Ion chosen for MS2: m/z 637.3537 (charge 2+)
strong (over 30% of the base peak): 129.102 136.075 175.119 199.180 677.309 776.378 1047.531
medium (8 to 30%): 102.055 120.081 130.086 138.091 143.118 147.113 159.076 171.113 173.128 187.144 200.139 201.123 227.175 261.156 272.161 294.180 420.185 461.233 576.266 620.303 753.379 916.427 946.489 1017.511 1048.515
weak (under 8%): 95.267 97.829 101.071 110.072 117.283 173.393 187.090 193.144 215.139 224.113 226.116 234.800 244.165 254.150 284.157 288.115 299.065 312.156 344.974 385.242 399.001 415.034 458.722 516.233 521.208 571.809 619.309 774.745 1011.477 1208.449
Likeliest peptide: LITGIVTDAENK - 99%
Precursor mass error: +0.2 ppm
Share of listed intensity explained: 50%
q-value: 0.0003
From protein: TonB-linked outer membrane protein, SusC/RagA family (SAMN05444388_12128, A0A1M5VZ16)
Precursor neutral mass: 1272.693 Da
Order not fixed by the main ion series: A9-E10
What each peak is:
147.113  y1+ +K
261.156  y2+ +N
461.233  y4+ +AE
576.266  y5+ +D
677.309  y6+ +T
776.378  y7+ +V
946.489  y9+ +GI
1047.531  y10+ +T
227.175  b2+ +LI
385.242  b4+ +TG
129.102  y1-H2O+
130.086  y1-NH3+
571.809  y11-H2O++
199.180  a2+
254.150  ITG-H2O internal
272.161  ITG internal
102.055  imm E

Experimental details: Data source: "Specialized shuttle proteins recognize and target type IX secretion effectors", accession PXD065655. Sampled organism(s): Flavobacterium johnsoniae. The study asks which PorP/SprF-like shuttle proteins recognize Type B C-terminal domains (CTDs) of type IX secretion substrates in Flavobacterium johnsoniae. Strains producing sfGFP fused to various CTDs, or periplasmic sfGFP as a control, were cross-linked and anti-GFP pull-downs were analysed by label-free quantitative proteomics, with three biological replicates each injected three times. Experimental condition: strain: CJ1827 (streptomycin-resistant derivative of ATCC 17061); material: cell lysate; medium: Casitone Yeast Extract (CYE); extract: anti-GFP co-immunoprecipitation after DSSO cross-linking. The digestion used trypsin. The data come from Q Exactive Plus. These are deconvoluted peaks, so an ion of higher charge, the precursor included, can appear at its 1+ m/z.